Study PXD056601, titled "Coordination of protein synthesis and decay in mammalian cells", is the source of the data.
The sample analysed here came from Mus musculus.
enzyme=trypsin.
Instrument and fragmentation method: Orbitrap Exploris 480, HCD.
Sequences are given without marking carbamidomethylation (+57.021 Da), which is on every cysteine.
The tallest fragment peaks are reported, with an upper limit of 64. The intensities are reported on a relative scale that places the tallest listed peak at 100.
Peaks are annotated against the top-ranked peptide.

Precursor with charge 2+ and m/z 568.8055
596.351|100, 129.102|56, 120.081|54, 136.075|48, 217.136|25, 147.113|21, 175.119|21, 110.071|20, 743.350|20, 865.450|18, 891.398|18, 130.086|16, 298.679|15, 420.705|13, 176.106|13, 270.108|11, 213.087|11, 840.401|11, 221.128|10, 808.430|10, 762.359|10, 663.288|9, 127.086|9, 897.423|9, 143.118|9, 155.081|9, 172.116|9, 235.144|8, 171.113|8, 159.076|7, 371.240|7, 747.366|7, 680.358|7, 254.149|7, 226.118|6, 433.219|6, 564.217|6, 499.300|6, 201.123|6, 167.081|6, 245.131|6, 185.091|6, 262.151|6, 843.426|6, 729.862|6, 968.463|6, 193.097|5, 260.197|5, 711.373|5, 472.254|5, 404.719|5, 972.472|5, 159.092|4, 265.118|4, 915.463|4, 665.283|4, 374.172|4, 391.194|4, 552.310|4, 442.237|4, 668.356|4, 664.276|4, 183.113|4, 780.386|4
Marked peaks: 175.119 [y1], 371.240 [y3], 499.300 [y5], 596.351 [y6], 298.679 [y6++], 711.373 [y7], 808.430 [y8], 404.719 [y8++], 865.450 [y9], 159.076 [b2], 254.149 [b3-H2O], 226.118 [internal PGA], 270.108 [internal GPD]
Likeliest peptide: ASLGPDPGAPVR
Conf.: firm
Theoretical neutral mass: 1135.5986 Da; Precursor error: -1.9 ppm; Intensity explained: 28%; Cleavages seen: 8 of 11; Protein match: Nondiscriminating glutamyl-tRNA synthetase EARS2, mitochondrial (Ears2, Q9CXJ1); Residues: 27-38; Organism: Mus musculus; Neutral mass: 1135.596 Da; Order taken from the database: A1-S2, G8-A9, P10-V11